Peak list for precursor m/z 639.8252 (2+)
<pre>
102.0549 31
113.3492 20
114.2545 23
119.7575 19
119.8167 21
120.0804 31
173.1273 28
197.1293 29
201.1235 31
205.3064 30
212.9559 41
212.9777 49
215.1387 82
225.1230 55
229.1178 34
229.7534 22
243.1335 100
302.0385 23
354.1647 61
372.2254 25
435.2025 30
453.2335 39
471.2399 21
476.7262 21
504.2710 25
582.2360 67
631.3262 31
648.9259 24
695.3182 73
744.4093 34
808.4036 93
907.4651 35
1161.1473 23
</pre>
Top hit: ELEVLLM(+15.99)C(+71.04)NK (0.99)
Modifications: oxidation on M7 and propionamide on C8 | Molecular formula: C54H95N13O18S2 | Calculated mass: 1277.6359 Da | Precursor error: -0.1 ppm | Explained intensity: 64% | Source protein: Large ribosomal subunit protein eL32 (RPL32, Q3SZQ6) | Species: Bos taurus | Observed mass: 1277.636 Da | Stretches of unproven order: E1-L2, C8-K10
Fragment annotation: 102.0549 (a1), 201.1235 (internal EV-CO), 215.1387 (a2), 225.1230 (b2-H2O), 229.1178 (internal EV), 243.1335 (b2), 354.1647 (b3-H2O), 435.2025 (y3), 453.2335 (b4-H2O), 471.2399 (b4), 582.2360 (y4), 631.3262 (y5-CH4SO), 695.3182 (y5), 744.4093 (y6-CH4SO), 808.4036 (y6), 907.4651 (y7)

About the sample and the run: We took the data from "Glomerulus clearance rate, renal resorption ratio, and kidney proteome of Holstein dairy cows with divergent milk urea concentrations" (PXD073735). Derived from Bos taurus. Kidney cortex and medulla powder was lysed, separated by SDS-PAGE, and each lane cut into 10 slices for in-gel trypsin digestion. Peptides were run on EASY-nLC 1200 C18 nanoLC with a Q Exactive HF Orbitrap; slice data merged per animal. The sample: strain: German Holstein; material: kidney cortex and medulla; medium: total mixed ration, 15% crude protein. The digest was prepared with trypsin. The peptides were measured on Q Exactive HF.